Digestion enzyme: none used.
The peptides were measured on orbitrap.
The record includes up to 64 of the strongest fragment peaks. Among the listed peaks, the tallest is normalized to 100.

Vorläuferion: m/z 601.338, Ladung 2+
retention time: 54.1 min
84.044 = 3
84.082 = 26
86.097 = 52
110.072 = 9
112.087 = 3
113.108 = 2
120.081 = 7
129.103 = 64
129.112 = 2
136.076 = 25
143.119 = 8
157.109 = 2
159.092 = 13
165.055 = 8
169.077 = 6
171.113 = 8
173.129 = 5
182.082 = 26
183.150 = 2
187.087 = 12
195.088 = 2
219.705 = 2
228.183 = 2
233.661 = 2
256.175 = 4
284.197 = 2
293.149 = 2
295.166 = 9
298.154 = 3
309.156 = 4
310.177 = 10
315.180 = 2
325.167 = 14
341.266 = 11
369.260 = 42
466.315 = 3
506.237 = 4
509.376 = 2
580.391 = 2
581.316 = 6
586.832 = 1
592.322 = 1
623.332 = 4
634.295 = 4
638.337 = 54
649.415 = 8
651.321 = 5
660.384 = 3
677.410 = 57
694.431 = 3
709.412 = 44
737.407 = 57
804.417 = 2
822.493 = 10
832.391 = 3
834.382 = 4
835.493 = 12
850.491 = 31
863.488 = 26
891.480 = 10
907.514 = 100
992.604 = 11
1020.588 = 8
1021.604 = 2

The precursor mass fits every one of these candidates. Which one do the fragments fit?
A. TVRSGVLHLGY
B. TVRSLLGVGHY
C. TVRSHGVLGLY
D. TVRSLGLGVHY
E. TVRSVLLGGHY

Option C. For the b and y ions, the match counts are 3 for A, 2 for B, 8 for C, 2 for D and 2 for E.

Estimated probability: 99%
Annotated peaks:
| m/z | ion |
|---|---|
| 182.08 | y1 |
| 295.17 | y2 |
| 581.32 | b5 |
| 638.34 | b6 |
| 737.41 | b7 |
| 850.49 | b8 |
| 907.51 | b9 |
| 1020.59 | b10 |
| 173.13 | a2 |
| 709.41 | a7 |
| 822.49 | a8 |
| 992.60 | a10 |
| 143.12 | int. LG-CO |
| 171.11 | int. LG |
| 195.09 | int. HG |
| 228.18 | int. VR-CO |
| 256.18 | int. VR |
| 284.20 | int. LGL |
| 86.10 | imm. L/I |
| 110.07 | imm. H |
| 112.09 | imm. R-NH3 |
| 129.11 | imm. R |
| 136.08 | imm. Y |